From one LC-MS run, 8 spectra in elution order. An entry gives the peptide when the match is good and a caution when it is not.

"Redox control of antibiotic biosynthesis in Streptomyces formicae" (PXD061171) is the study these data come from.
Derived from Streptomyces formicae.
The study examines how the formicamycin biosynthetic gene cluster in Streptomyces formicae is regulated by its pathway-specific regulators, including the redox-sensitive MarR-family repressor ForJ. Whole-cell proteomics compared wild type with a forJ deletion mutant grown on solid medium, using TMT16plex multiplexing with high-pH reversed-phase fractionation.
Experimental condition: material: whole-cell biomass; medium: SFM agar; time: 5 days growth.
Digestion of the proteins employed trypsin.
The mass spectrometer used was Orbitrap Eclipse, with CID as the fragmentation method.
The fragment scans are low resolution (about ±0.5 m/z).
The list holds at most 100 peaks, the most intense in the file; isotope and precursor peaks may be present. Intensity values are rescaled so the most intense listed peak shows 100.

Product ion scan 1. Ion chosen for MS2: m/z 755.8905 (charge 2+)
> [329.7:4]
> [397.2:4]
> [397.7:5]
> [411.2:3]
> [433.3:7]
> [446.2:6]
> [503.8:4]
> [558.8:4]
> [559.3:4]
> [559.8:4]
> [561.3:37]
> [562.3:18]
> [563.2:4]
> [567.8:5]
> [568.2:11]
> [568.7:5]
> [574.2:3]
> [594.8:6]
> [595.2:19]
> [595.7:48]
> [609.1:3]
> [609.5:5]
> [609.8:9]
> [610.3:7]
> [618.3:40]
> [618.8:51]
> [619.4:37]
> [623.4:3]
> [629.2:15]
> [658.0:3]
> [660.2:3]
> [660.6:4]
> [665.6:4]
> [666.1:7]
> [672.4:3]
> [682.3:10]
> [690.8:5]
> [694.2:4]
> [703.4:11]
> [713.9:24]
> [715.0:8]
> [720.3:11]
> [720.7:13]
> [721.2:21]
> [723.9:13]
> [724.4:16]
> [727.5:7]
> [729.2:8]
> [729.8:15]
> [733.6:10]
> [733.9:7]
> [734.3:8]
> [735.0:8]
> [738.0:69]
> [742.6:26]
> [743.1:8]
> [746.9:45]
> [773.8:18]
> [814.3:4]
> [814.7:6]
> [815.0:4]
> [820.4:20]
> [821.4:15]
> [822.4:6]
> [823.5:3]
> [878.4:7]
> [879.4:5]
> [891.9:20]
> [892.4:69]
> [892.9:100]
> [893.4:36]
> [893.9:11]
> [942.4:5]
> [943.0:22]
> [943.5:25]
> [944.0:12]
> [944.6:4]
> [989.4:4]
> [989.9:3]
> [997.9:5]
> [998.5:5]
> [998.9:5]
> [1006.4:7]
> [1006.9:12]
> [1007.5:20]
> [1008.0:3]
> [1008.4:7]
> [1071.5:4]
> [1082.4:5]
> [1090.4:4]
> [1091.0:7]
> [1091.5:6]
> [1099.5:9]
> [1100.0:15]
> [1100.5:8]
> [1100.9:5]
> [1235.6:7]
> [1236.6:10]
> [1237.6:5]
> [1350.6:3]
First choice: no reliable match

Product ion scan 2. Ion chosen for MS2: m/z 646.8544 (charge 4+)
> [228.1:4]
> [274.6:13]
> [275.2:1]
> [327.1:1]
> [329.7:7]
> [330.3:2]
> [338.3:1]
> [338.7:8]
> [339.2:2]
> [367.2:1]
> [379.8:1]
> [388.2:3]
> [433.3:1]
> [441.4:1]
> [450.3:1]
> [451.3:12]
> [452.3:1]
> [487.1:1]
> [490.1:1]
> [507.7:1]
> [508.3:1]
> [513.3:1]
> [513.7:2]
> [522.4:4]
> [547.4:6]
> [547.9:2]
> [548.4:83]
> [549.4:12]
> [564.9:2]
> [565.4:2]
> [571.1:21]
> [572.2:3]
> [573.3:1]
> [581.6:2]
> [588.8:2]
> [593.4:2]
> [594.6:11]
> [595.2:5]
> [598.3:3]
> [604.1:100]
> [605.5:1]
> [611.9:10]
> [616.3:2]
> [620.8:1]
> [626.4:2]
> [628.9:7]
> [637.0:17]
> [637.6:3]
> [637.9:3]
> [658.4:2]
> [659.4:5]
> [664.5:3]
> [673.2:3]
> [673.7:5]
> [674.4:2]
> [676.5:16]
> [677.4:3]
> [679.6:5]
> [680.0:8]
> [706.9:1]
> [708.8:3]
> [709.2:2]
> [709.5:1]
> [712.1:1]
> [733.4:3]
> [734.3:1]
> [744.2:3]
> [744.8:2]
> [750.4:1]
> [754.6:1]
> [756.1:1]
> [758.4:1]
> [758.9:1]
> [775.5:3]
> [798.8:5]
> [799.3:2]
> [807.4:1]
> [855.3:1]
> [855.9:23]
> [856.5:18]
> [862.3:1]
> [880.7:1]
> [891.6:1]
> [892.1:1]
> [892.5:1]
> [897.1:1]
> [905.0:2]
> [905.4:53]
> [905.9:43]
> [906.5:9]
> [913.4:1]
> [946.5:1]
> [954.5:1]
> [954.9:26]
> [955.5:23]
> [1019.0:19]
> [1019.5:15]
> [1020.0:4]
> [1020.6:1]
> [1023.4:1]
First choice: no reliable match

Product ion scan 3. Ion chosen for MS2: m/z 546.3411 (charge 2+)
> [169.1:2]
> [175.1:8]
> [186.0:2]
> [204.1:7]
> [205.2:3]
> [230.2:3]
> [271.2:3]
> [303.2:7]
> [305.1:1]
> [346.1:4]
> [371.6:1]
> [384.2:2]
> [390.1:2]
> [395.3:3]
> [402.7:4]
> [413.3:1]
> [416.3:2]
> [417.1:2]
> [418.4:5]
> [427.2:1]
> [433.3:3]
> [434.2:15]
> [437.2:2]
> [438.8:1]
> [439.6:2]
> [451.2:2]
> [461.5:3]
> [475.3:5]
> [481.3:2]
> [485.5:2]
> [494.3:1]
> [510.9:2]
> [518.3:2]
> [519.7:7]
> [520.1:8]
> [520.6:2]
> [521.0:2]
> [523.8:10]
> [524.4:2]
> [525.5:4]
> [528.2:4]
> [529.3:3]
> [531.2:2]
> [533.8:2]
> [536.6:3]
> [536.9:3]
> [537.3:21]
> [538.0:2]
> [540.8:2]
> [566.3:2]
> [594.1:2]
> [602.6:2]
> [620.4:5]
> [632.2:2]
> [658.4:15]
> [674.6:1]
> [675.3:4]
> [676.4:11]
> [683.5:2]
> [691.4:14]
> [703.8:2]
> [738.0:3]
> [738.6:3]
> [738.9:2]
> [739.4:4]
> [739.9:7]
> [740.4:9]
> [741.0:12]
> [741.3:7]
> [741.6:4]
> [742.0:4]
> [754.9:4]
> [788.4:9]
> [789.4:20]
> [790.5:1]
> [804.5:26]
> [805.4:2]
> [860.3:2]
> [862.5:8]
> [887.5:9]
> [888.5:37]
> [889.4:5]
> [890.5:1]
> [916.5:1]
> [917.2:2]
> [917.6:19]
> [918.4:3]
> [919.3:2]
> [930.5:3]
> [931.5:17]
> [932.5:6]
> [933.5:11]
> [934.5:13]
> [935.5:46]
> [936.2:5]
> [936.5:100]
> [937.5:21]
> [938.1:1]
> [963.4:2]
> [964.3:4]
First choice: [TMTpro]-ESVALLR
ID confidence: leaning, 65%
Peaks accounted for: b5 = 804.5; precursor-H2O²⁺ = 537.3; b6 = 917.6; y6 = 658.4; b1 = 434.2; b4 = 691.4; y1 = 175.1; b3 = 620.4; y2-NH3 = 271.2; b6 isotope = 918.4; b5 isotope = 805.4; y3-NH3 = 384.2

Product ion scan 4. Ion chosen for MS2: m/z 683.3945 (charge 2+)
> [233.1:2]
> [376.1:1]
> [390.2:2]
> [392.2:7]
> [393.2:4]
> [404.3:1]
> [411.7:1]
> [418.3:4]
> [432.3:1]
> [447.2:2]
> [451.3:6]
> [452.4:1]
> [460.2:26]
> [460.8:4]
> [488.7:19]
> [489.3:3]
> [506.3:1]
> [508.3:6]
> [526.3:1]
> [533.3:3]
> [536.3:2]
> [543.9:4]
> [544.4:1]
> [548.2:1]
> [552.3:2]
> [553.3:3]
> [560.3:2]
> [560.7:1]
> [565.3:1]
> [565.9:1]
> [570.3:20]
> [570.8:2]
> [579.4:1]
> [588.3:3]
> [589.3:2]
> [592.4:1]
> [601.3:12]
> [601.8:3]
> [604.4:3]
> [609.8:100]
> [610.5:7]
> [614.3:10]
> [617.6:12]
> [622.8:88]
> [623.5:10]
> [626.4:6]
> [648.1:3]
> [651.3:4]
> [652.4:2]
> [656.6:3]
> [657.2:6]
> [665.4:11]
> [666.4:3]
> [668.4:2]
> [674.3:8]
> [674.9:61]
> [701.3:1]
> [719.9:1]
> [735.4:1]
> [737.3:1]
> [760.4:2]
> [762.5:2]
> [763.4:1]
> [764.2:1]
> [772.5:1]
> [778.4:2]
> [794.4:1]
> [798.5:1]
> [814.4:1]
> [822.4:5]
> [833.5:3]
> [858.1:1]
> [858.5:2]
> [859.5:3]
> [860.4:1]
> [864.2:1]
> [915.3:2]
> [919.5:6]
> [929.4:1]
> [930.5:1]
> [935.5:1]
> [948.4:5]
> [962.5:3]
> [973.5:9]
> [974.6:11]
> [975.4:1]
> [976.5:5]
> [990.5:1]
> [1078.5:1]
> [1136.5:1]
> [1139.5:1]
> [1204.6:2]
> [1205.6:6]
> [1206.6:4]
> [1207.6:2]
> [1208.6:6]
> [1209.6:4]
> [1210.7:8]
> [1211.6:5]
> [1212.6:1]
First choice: not identified

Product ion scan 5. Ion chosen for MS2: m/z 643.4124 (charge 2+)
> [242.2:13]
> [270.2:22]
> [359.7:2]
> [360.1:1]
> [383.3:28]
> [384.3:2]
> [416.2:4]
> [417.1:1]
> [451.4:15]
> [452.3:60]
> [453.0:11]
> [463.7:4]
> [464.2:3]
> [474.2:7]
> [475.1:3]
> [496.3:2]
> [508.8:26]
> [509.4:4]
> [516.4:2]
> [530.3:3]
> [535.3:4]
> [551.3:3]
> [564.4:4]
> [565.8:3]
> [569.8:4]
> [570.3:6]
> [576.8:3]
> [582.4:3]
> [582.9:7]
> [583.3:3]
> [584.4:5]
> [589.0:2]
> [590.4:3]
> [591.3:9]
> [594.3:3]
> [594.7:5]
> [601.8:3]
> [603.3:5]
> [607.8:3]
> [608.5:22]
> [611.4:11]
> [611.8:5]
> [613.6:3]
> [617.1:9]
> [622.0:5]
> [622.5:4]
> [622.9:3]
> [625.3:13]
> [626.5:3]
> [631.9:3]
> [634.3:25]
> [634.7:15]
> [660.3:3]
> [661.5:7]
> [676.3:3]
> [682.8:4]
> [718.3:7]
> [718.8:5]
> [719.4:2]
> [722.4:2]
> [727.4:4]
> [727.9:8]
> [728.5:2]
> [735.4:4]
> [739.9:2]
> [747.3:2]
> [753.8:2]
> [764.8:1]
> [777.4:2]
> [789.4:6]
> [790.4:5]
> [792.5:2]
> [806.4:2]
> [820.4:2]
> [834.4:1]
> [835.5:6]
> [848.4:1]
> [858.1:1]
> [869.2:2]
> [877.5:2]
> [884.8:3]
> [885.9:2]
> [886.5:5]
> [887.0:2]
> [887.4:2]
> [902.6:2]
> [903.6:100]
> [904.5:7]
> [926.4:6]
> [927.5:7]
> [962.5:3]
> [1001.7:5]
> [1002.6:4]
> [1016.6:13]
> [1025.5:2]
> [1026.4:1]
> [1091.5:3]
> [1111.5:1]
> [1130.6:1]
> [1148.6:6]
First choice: not identified

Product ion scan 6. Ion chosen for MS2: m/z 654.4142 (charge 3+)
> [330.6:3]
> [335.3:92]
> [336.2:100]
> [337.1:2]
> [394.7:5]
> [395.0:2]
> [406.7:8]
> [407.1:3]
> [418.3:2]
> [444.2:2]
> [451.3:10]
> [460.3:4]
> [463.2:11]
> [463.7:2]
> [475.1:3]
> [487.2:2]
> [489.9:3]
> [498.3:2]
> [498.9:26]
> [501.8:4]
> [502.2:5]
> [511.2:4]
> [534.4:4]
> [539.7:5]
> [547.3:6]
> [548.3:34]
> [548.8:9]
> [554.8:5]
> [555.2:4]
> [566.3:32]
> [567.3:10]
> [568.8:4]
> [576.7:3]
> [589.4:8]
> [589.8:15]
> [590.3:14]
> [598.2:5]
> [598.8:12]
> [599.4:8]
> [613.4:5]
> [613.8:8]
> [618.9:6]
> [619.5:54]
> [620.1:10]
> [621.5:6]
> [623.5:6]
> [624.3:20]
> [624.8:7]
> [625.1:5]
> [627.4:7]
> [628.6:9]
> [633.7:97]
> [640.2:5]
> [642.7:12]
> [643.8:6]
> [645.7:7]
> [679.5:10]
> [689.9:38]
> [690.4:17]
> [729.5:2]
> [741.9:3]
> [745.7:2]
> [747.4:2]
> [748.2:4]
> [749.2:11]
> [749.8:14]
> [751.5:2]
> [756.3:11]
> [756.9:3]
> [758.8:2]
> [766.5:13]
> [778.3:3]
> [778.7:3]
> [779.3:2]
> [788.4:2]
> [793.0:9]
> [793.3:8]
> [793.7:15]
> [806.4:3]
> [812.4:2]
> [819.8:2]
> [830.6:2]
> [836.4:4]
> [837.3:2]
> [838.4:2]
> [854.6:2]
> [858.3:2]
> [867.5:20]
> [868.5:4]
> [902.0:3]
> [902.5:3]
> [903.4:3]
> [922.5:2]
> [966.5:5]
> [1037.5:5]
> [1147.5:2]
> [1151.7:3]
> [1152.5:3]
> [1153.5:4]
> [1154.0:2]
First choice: no reliable match

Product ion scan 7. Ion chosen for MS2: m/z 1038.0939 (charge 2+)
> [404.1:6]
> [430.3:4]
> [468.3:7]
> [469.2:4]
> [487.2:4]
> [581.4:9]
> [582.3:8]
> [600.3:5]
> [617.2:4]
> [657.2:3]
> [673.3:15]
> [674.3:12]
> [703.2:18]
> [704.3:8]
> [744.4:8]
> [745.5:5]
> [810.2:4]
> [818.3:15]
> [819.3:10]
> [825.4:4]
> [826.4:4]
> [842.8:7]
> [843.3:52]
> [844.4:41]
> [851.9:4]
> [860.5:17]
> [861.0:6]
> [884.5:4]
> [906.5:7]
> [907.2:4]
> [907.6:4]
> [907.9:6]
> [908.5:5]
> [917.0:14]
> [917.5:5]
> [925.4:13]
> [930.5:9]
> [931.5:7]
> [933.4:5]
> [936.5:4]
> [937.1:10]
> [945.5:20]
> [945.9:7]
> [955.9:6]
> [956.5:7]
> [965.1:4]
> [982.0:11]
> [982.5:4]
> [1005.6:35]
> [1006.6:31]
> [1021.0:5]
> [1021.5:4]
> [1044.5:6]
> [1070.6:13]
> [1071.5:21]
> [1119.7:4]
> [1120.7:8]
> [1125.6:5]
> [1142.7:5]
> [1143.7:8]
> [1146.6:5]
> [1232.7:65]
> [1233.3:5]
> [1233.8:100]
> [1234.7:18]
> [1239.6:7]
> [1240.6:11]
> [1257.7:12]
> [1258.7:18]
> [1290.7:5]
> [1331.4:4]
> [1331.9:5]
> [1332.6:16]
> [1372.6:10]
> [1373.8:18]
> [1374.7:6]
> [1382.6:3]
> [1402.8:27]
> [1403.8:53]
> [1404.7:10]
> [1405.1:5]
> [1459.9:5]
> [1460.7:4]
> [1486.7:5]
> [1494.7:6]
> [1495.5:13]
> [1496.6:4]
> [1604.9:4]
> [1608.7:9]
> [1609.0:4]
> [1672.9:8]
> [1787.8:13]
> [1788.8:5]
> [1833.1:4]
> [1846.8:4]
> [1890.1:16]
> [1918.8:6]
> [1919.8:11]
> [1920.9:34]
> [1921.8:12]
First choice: none found

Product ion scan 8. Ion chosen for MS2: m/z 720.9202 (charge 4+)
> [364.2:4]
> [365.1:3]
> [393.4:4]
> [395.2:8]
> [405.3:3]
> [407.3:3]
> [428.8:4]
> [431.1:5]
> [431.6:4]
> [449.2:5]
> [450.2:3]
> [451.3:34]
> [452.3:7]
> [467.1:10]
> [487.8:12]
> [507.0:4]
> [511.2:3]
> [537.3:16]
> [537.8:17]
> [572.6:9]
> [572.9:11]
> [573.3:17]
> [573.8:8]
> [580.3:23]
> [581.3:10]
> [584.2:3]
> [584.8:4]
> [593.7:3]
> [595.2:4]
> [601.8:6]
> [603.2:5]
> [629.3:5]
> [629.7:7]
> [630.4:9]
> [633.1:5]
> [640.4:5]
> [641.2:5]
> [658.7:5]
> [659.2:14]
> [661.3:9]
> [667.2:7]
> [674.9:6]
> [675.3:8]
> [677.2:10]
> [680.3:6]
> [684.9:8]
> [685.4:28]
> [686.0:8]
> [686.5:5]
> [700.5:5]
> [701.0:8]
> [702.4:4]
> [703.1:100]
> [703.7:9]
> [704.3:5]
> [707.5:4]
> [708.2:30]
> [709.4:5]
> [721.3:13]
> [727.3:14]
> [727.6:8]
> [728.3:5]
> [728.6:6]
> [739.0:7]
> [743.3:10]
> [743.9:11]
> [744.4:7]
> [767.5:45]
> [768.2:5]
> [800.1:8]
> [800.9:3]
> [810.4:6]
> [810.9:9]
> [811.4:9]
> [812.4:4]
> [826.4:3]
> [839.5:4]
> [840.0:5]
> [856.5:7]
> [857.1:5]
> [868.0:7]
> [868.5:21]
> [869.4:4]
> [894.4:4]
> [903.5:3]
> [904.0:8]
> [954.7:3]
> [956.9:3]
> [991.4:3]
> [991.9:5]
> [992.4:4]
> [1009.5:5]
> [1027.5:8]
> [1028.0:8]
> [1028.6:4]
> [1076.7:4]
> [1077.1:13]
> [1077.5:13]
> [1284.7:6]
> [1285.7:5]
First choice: unassigned